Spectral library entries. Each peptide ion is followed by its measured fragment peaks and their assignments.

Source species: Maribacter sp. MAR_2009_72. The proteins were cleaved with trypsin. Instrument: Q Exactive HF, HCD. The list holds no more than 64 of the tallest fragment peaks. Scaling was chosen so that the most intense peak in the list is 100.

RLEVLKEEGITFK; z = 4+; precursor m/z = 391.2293
907.535;6
823.416;12 = y7
739.481;12 = b6
730.397;7
682.336;7
634.354;8
628.413;37
611.387;78 = b5
583.402;9
567.330;7
566.338;6
536.309;7
527.797;23 = b9(2+)
519.291;11
513.804;6
499.289;7 = b8(2+)
498.302;32 = b4
476.262;11 = y8(2+)
471.265;9
454.265;9
444.209;11 = int(KEEG)
434.232;10
425.759;26 = b7-18(2+)
399.234;60 = b3
395.229;81 = y3
389.251;10
386.211;18
371.237;12 = a3
342.215;7
319.172;8
316.112;7 = int(EEG)
304.079;8
298.102;6 = int(EEG-18)
294.181;32 = y2
289.824;8
276.167;32 = y2-18
270.192;30 = b2
262.118;11
249.123;10 = int(TF)
244.165;21
242.198;8 = a2
224.138;8
221.128;52 = int(TF-28)
198.118;8 = y3(2+)
197.129;8
196.145;14
185.165;16
175.119;24
170.060;32
159.091;20
157.109;6
149.023;15
147.112;77 = y1
143.118;9
141.102;11
136.076;35
132.081;12
130.086;48 = y1-17
130.050;7
129.113;8 = a1
129.102;100 = y1-18
120.081;63 = F immonium
112.087;9 = R-17 immonium
110.071;46
Probability correct: 99%

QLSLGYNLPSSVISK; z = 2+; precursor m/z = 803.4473
1377.556;10
1364.741;40 = y13
1344.643;20
1292.660;14
1277.706;13 = y12
1214.487;9
1164.629;58 = y11
1147.581;13
1137.528;10
1129.593;23
1107.615;19 = y10
1098.534;12
1020.505;19
955.385;14
944.544;29 = y9
872.451;20 = b8-17
871.465;14 = b8-18
845.441;15
834.435;10
830.501;23 = y8
794.441;33 = parent-18(2+)
717.414;100 = y7
648.339;8
484.276;9 = int(PSSVI)
482.261;21 = b5-17
448.218;12 = int(LGYN)
425.246;12 = b4-17
424.255;14 = b4-18
420.226;10
391.197;10 = int(YNL)
371.193;9 = int(PSSV)
347.230;20 = y3
331.199;12
329.183;20 = b3
313.188;16
312.157;12 = b3-17
311.171;23 = b3-18
292.129;10
254.149;9
251.103;10
242.150;47 = b2
234.145;29 = y2
228.134;30 = int(NL)
225.124;13 = b2-17
224.140;12 = b2-18
214.155;58 = a2
214.119;34
201.123;14 = int(LS)
200.139;59 = int(NL-28)
197.128;30
196.145;11
187.144;18
183.113;12 = int(LS-18)
175.120;15
173.128;9 = int(LS-28)
169.133;9
159.092;12
155.118;10
155.082;12
147.113;29 = y1
136.076;62 = Y immonium
130.087;16 = y1-17
129.102;51 = y1-18
120.081;28
Probability correct: 99%

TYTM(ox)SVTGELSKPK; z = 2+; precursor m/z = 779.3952
1215.073;20
1192.634;30 = y11
1168.567;24
1045.586;46 = y10
958.563;23 = y9
859.484;86 = y8
770.887;23 = parent-17(2+)
758.455;32 = y7
747.894;24
647.340;35 = y12(2+)
459.289;28 = y4
417.178;22
366.167;17 = b3
265.118;30 = b2
247.289;16
244.166;84 = y2
237.123;100 = a2
226.155;19 = y2-18
226.120;21
213.373;33
177.409;15
175.119;32
167.166;18
166.512;19
129.102;70 = y1-18
116.627;19
112.813;14
Probability correct: 99%

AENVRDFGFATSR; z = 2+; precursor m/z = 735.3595
1295.565;22
1208.551;22 = b11
1107.523;37 = b10
1039.487;46 = y9-17
900.410;59 = y8
786.386;23
785.395;91 = y7
727.340;20
726.851;94 = parent-17(2+)
726.351;89 = parent-18(2+)
725.832;21
718.334;25
717.841;18
713.341;48
685.326;100 = b6
638.318;36 = y6
635.317;99 = y11(2+)
626.799;27 = y11-17(2+)
622.322;16
605.303;19
588.304;28
571.318;25
570.297;25 = b5
504.748;18
476.246;36
475.251;16
458.235;50
434.236;18 = y4
376.405;14
376.182;14
375.202;17
361.241;37
346.172;17 = y3-17
315.127;39 = b3
304.098;20
272.171;17
265.092;14
262.149;17 = y2
262.118;27
261.156;27
245.124;31 = y2-17
213.395;15
213.373;33
205.728;14
202.345;14
201.085;30 = b2
186.123;17
183.973;15
183.957;17
183.846;17
183.832;27
175.118;60 = y1
173.091;20 = a2
157.108;16 = y1-18
147.112;20
129.102;34
120.080;14 = F immonium
119.308;12
116.069;12
112.086;16 = R-17 immonium
103.058;14
Probability correct: 99%

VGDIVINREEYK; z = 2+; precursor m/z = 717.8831
1335.693;11 = y11
1333.664;10
1288.650;24 = b11
1235.577;13
1234.589;22
1164.571;8
1163.586;16
1125.589;74 = b10
1097.598;12 = a10
1062.503;12
1050.554;89 = y8
1033.529;11 = y8-17
1032.543;10 = y8-18
996.551;12 = b9
961.460;8
951.487;100 = y7
934.466;14 = y7-17
933.475;9 = y7-18
926.455;21
922.452;8
869.909;44
860.914;8
846.434;8
838.403;49 = y6
821.385;10 = y6-17
777.373;20
741.385;8
724.360;10 = y5
709.365;8 = parent-17(2+)
668.347;36 = y11(2+)
667.333;9
639.841;13 = y10(2+)
617.800;10
603.308;12
582.324;50 = y9(2+)
525.783;11 = y8(2+)
484.278;18 = b5
456.281;13 = a5
445.239;36
385.206;40 = b4
378.178;8
371.192;8
367.234;8
357.213;66 = a4
320.160;8
310.176;72 = y2
300.155;34
286.139;16 = int(GDI)
282.146;15
272.124;98 = b3
261.156;10
254.150;19
213.159;13 = int(IV)
201.121;16
201.087;71
186.087;10
185.164;24 = int(IV-28)
183.076;23
173.092;30
157.097;13 = b2
147.113;49 = y1
136.076;30 = Y immonium
130.086;24 = y1-17
129.102;46 = a2
Probability correct: 99%